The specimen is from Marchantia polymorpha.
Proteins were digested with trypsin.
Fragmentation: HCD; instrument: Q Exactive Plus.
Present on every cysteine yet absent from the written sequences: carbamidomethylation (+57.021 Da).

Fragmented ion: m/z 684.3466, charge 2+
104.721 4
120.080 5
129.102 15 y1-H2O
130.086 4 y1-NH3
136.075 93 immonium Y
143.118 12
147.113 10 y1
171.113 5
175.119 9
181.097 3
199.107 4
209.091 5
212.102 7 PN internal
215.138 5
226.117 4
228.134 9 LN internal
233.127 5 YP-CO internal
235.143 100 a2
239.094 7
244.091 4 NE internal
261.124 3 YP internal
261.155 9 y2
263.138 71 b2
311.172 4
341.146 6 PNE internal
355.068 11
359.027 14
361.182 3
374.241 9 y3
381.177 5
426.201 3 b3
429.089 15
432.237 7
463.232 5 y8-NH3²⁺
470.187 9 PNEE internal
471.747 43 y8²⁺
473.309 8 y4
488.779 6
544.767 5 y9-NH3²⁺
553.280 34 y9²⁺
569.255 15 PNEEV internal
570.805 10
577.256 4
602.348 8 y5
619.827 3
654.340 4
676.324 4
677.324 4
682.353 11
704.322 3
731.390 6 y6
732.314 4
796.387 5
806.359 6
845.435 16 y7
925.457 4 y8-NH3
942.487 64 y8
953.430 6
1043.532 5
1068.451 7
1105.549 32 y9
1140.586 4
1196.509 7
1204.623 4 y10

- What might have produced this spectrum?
  - YVYPNEEVLNK | 0.99